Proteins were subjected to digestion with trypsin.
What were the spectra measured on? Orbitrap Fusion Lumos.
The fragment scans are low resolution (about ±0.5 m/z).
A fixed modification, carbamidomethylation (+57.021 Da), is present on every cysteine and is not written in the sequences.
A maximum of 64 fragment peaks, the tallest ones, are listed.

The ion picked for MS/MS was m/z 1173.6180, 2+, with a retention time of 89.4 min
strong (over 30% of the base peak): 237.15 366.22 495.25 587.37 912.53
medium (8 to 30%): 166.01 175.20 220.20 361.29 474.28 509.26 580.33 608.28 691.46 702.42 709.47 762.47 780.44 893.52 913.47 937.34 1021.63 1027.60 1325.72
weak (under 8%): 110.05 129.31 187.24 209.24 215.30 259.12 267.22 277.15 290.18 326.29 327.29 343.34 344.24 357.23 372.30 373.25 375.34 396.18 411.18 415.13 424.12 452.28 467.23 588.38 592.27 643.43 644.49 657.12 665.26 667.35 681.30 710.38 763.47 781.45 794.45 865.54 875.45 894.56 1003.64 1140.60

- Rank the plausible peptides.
  * VHEELTALQGQIDPLDIIADR - 99%

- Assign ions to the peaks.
  - H immonium, 110.05
- y1, 175.20
- a2, 209.24
- b2-NH3, 220.20
- b2, 237.15
- y2, 290.18
- y3, 361.29
- b3, 366.22
- a4, 467.23
- y4, 474.28
- b4, 495.25
- a5, 580.33
- y5, 587.37
- y5 13C, 588.38
- b5, 608.28
- a6, 681.30
- b6-H2O, 691.46
- y6, 702.42
- b6, 709.47
- b6 13C, 710.38
- b7-H2O, 762.47
- b7-H2O 13C, 763.47
- b7, 780.44
- b7 13C, 781.45
- a8, 865.54
- b8-H2O, 875.45
- b8, 893.52
- y8, 912.53
- y8 13C, 913.47
- b17^2, 937.34
- b9-H2O, 1003.64
- b9, 1021.63
- y9, 1027.60
- y10, 1140.60
- y12, 1325.72

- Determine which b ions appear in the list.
  b2, b3, b4, b5, b6, b7, b8, b9 and b17.

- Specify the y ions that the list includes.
  y1, y2, y3, y4, y5, y6, y8, y9, y10 and y12.

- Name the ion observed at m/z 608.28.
  For m/z 608.28, the assignment is b5: the first 5 residues (VHEEL), charge 1+.